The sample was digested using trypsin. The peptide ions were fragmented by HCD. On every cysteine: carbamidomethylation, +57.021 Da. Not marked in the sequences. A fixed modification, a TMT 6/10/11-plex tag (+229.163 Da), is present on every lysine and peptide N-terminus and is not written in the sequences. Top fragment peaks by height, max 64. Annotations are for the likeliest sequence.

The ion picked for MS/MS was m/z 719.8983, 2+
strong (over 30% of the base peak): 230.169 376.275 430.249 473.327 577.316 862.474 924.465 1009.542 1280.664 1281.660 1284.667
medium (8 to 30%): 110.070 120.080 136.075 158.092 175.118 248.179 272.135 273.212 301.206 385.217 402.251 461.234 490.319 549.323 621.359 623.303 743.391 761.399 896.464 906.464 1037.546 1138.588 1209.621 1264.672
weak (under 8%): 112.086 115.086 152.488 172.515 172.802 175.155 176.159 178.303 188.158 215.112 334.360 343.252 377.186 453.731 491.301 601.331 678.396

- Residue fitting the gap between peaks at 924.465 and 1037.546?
  The spacing of 113.081 matches leucine or isoleucine (L/I), whose residue mass is 113.084.

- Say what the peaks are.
  immonium R-NH3 at 112.086; immonium F at 120.080; immonium Y at 136.075; y1-NH3 at 158.092; y1 at 175.118; y2-NH3 at 215.112; cleaved tag at 230.169; y3-NH3 at 272.135; a1 at 273.212; b1 at 301.206; y4-NH3 at 385.217; b2 at 430.249; int PSYL at 461.234; a3 at 549.323; b3 at 577.316; y6 at 678.396; b5-H2O at 743.391; b5 at 761.399; y8 at 862.474; a6 at 896.464; b6 at 924.465; y9 at 1009.542; b7 at 1037.546; y10 at 1138.588; b10 at 1264.672

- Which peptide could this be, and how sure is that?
  AEFPSYLLGGR
Conf.: 99%

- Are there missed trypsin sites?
  No, none.

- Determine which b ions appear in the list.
  b1, b2, b3, b5, b6, b7 and b10.

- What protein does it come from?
  Nipped-B-like protein (NIPBL, Q6KC79, Homo sapiens), residues 939 to 949 (other genes whose proteins hold it: 1).